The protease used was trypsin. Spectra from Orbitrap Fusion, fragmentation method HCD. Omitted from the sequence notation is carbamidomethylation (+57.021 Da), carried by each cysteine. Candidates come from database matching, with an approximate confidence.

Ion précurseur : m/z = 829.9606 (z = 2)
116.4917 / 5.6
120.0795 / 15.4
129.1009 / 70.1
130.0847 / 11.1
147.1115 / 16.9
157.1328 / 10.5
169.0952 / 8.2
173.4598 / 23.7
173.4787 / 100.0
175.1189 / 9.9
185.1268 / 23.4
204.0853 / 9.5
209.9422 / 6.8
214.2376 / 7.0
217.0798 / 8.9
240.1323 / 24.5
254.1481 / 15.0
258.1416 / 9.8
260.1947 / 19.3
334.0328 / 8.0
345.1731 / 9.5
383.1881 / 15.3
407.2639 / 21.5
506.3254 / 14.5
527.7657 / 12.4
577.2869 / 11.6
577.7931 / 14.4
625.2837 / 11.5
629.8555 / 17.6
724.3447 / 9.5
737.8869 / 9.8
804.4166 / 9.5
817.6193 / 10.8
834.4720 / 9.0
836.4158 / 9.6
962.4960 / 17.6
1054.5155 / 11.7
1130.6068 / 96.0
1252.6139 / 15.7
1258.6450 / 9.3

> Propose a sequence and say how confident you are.
  ALSEKPENANVVFLK [almost certain]

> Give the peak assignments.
{"y1 +K": 147.1115, "y2 +L": 260.1947, "y3 +F": 407.2639, "y4 +V": 506.3254, "y10": 1130.6068, "y11++ +K": 629.8555, "y13++ +SE": 737.8869, "b2 +AL": 185.1268, "b10": 1054.5155, "b10++": 527.7657, "b11++ +V": 577.2869, "y1-H2O": 129.1009, "y1-NH3": 130.0847, "b3-H2O": 254.1481, "b4-H2O": 383.1881, "a2": 157.1328, "internal-SE": 217.0798, "internal-EK-H2O": 240.1323, "internal-EK": 258.1416, "internal-SEK": 345.1731, "immonium F": 120.0795, "b11++ isotope": 577.7931}

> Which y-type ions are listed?
y1, y2, y3, y4, y10, y11 and y13.

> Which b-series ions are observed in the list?
b2, b10 and b11.

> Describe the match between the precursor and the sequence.
A theoretical m/z of 829.9592 puts the error at +1.6 ppm.

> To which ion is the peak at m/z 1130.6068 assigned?
m/z 1130.6068 corresponds to y10, i.e. the last 10 residues (PENANVVFLK), charge 1+.